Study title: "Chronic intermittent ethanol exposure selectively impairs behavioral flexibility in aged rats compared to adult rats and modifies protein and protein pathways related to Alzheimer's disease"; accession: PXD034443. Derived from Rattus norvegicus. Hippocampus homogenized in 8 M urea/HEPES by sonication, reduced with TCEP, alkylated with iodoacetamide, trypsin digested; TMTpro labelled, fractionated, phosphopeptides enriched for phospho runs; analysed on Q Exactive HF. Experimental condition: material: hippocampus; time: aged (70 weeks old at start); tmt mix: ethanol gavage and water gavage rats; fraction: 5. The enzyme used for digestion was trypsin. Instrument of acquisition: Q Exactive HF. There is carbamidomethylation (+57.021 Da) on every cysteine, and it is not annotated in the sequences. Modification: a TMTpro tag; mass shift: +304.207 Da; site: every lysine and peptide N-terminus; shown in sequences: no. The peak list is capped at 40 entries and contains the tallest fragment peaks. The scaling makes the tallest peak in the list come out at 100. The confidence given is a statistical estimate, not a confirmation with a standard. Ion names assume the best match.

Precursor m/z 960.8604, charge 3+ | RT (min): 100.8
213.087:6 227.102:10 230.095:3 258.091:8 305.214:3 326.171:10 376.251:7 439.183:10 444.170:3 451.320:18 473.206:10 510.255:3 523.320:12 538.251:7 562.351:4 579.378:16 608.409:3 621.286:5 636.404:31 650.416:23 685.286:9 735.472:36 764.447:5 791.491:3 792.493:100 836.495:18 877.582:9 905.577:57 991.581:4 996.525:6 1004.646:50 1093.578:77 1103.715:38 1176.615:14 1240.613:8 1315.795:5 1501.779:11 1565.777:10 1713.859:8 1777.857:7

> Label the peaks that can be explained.
792.493 b5
1093.578 y6
905.577 b6
1004.646 b7
1103.715 b8
735.472 b4
636.404 b3
650.416 y3
836.495 y4
451.320 y1
579.378 y2
1176.615 y7-CH4SO
523.320 b2
1501.779 y10-CH4SO
473.206 internal-PEVM[Oxidation]
1565.777 y10
326.171 internal-PEV
439.183 internal-PDPE
227.102 internal-PE
685.286 internal-PDPEVM[Oxidation]
877.582 a6
258.091 internal-PC
1713.859 y12-CH4SO
1240.613 y7
538.251 internal-PDPEV
1777.857 y12
376.251 b1
996.525 y5
213.087 internal-PD
1315.795 b10
562.351 y2-NH3
444.170 internal-PCW
305.214 cleaved tag
230.095 internal-PC-CO
608.409 a3

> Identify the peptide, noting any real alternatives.
AFLVGIVVPDPEVM[Oxidation]PCWAQK
Confidence: 0.99
Other possibilities: none

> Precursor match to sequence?
Error +0.7 ppm vs. calculated m/z 960.8598.